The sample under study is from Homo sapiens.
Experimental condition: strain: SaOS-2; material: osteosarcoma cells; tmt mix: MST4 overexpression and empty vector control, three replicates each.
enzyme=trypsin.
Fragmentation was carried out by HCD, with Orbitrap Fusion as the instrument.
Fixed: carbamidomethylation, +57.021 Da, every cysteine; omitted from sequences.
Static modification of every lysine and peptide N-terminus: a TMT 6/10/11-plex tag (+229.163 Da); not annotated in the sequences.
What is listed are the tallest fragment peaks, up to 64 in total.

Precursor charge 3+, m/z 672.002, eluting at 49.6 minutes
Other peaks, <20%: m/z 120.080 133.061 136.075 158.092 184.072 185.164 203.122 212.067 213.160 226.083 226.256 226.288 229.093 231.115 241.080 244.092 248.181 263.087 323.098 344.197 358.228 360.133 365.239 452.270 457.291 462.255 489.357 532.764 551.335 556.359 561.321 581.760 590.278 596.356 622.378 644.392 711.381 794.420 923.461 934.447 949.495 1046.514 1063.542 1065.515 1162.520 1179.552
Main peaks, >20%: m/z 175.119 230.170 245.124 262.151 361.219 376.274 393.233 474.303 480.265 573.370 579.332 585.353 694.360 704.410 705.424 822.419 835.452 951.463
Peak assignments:
imm. Y 136.075
y(1)-NH3 158.092
y(1) 175.119
int. VL-CO 185.164
int. MV-CO 203.122
int. VL 213.160
int. NN 229.093
whole tag 230.170
int. MV 231.115
int. DQ 244.092
y(2)-NH3 245.124
y(2) 262.151
int. MM 263.087
int. MVL 344.197
int. NNM 360.133
y(3) 361.219
a(1) 365.239
b(1) 393.233
a(2) 452.270
b(2)-H2O 462.255
y(4) 474.303
b(2) 480.265
a(3) 551.335
b(3)-H2O 561.321
y(5) 573.370
b(3) 579.332
b(4) 694.360
y(6) 704.410
a(5) 794.420
b(5) 822.419
y(7) 835.452
a(6) 923.461
y(8) 949.495
b(6) 951.463
y(9)-NH3 1046.514
y(9) 1063.542
b(8)-NH3 1162.520
b(8) 1179.552
ID: YSVDQENNMMVLVSR
Confidence: 99%
PTMs: only the fixed ones
Chemical formula: C82[13C]4H141N22[15N]O28S2
Theoretical neutral mass: 2012.9862 Da
Backbone bonds with an ion: 14 of 14
Residues whose order the peaks leave open: none